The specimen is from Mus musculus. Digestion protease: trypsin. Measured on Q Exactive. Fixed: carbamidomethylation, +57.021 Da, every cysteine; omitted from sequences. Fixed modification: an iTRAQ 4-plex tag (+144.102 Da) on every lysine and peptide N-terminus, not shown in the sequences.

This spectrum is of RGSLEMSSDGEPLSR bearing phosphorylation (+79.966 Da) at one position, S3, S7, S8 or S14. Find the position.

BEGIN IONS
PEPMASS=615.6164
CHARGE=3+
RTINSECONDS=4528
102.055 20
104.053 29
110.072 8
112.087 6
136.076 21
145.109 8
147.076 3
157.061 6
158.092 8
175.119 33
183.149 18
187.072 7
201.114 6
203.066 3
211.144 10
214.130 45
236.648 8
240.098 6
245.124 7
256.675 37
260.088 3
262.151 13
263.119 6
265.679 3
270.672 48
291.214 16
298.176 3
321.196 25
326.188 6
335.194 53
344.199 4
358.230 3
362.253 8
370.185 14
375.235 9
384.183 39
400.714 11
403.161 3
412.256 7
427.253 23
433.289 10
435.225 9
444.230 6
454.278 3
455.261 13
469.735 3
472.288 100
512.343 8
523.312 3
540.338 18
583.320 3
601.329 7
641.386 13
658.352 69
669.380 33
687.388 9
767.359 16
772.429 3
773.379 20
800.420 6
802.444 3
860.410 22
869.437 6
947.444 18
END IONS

Localization to S3 is in line with b5 2+ at 384.183, b5 at 767.359 and y9 at 947.444; localization to S7 is not. b5 2+ at 384.183, y8 at 860.410 and y9 at 947.444 can be explained by S3 but not by S8. Placement on S3 fits b5 2+ at 384.183, y4 at 472.288 and y6 at 658.352; placement on S14 does not. The peptide is RGS(ph)LEMSSDGEPLSR, with the modification on S3.

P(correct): 99%
Peak identities: 102.055 (imm E) | 104.053 (imm M) | 112.087 (imm R-NH3) | 145.109 (tag ion) | 158.092 (y1-NH3) | 175.119 (y1) | 183.149 (PL-CO internal) | 187.072 (GE internal) | 203.066 (SD internal) | 211.144 (PL internal) | 214.130 (b3-H3PO4 2+) | 236.648 (y4 2+) | 245.124 (y2-NH3) | 260.088 (SDG internal) | 262.151 (y2) | 263.119 (b3 2+) | 270.672 (b4-H3PO4 2+) | 298.176 (PLS internal) | 335.194 (b5-H3PO4 2+) | 358.230 (b2) | 375.235 (y3) | 384.183 (b5 2+) | 400.714 (b6-H3PO4 2+) | 427.253 (b3-H3PO4) | 444.230 (b7-H3PO4 2+) | 454.278 (y4-H2O) | 455.261 (y4-NH3) | 472.288 (y4) | 540.338 (b4-H3PO4) | 583.320 (y5-H2O) | 601.329 (y5) | 658.352 (y6) | 669.380 (b5-H3PO4) | 767.359 (b5) | 773.379 (y7) | 800.420 (b6-H3PO4) | 860.410 (y8) | 947.444 (y9)